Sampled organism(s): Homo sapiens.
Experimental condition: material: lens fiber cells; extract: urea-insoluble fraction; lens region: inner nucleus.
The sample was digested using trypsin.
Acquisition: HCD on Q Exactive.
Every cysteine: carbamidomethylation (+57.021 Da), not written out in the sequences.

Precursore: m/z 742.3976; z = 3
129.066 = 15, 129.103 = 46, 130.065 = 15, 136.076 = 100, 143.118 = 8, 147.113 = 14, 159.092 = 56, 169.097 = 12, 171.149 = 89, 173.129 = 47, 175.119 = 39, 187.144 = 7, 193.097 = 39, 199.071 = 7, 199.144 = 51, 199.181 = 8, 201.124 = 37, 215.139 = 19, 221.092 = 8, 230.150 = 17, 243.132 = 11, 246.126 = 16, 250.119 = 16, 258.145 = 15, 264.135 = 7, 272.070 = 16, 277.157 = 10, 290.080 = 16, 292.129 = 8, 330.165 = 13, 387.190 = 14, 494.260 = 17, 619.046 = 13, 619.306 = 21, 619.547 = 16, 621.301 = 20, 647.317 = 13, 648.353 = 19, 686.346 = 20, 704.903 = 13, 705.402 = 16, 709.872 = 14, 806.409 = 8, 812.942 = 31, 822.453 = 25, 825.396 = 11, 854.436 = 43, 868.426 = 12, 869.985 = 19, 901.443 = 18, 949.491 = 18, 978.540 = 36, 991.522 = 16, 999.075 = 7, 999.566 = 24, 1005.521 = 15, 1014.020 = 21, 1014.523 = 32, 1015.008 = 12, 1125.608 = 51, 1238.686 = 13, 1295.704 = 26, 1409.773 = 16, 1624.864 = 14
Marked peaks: y1 (147.113), y6 (822.453), y8 (978.540), y9 (1125.608), y10 (1238.686), y11 (1295.704), y11^2+ (648.353), y12^2+ (704.903), y14 (1624.864), y14^2+ (812.942), y16^2+ (949.491), y17^2+ (1014.020), b2 (199.144), y1-H2O (129.103), y2-H2O (258.145), y3-NH3 (387.190), y17-NH3^2+ (1005.521), a2 (171.149), ISE internal (330.165), imm. Y (136.076), y12^2+ M+1 (705.402), y17^2+ M+1 (1014.523)
Sequence: VVQ(deam)CISELGIFGVYVRQEK
Est. probability: 0.85
Not ruled out: VVQCISELGIFGVYVRQEK picked at isotope +1 (prob. 0.10)
The 1 Da shift has two readings: isotope or deamidation.
Modified residues: deamidation on Q3; Chemical formula: C100H161N25O30S; Mass error: +6.6 ppm; Bond coverage: 10 of 18; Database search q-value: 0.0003; Protein match: Glutathione synthetase (GSS, P48637); Residues: 419-437; Precursor neutral mass: 2224.171 Da